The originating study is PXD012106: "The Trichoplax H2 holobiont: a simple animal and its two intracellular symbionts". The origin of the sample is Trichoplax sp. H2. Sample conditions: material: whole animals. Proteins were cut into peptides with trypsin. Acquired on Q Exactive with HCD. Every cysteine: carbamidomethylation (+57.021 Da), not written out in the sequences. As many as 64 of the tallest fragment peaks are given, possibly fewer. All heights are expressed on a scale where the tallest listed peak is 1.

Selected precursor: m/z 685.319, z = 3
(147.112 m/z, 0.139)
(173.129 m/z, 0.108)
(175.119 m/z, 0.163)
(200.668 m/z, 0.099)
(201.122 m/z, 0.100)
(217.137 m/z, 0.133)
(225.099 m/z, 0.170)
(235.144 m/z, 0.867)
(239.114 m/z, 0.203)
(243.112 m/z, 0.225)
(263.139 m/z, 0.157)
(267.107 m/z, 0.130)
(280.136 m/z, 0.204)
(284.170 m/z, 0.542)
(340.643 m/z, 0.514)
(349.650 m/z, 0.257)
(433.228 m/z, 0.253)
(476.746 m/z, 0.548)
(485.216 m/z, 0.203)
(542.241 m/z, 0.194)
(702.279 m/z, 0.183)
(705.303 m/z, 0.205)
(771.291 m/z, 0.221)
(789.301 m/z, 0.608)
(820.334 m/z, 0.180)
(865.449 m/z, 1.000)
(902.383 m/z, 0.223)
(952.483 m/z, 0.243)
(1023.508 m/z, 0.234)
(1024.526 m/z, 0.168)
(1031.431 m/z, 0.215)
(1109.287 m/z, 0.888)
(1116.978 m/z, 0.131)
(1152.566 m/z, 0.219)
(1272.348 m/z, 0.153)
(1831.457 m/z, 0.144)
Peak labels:
mz,ion
147.11,y1+ +K
284.17,y2+ +H
865.45,y7+
433.23,y7++
952.48,y8+ +S
476.75,y8++
1023.51,y9+ +A
1152.57,y10+ +E
225.10,b2+ +HS
485.22,b4+ +LM(ox)
243.11,b4++
542.24,b5+ +G
702.28,b6+ +C
789.30,b7+ +S
902.38,b8+ +I
1031.43,b9+ +E
771.29,b7-H2O+
173.13,internal SL-CO
201.12,internal SL
239.11,internal EH-CO
267.11,internal EH
Possible sequences:
- HSLM(ox)GCSIEASPNQIEHK (secure)
Modifications: oxidation on M4; Elemental formula: C84H136N26O30S2; Calculated mass: 2052.9357 Da; Share of listed intensity explained: 58%; From protein: Calpain-3 (TRIADDRAFT_63582, B3RJS5); Position in protein: 214-231; Measured neutral mass: 2052.935 Da